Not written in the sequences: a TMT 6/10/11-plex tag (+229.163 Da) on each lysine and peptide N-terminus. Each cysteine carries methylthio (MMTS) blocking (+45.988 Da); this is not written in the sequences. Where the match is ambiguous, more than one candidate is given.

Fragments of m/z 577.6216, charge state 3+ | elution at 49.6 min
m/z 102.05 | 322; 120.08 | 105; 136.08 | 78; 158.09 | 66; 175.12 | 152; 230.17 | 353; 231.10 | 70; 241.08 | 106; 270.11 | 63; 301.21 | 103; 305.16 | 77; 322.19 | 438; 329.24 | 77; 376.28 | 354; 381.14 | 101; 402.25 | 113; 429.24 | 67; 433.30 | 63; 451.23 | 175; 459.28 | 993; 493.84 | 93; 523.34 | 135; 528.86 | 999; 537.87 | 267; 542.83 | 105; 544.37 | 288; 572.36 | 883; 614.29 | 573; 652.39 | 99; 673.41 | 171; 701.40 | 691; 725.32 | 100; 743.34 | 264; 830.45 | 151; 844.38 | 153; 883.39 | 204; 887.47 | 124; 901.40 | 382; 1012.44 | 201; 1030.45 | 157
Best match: ATGLQ(+0.98)EGTEYEFR 99%
Molecular formula: C73[13C]4H116N17[15N]O27
Calculated mass: 1729.8362 Da
Error: +3.9 ppm
Explained intensity: 75%
Bond coverage: 12 of 12
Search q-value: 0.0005
Neutral mass: 1729.843 Da
Peak labels: y1 +R = 175.12 | y2 +F = 322.19 | y3 +E = 451.23 | y4 +Y = 614.29 | y5 +E = 743.34 | y6 +T = 844.38 | y7 +G = 901.40 | y8 +E = 1030.45 | b1 +A = 301.21 | b2 +T = 402.25 | b3 +G = 459.28 | b4 +L = 572.36 | b5 +Q(+0.98) = 701.40 | b6 +E = 830.45 | b7 +G = 887.47 | y1-17 = 158.09 | y2-17 = 305.16 | y5-18 = 725.32 | y7-18 = 883.39 | y8-18 = 1012.44 | a4 = 544.37 | a5 = 673.41 | internal TE = 231.10 | E immonium = 102.05 | F immonium = 120.08 | Y immonium = 136.08 | tag ion = 230.17

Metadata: The sample comes from Mus musculus. Recorded for this sample: strain: C57BL/6J; material: quadriceps muscle; extract: TiO2 phosphopeptide enrichment (acetyl-lysine flow-through); sex: male; mixed groups: young, aged, aged + Corylin, pooled reference. Enzyme used for proteolysis: trypsin. Note that the instrument was Orbitrap Fusion Lumos.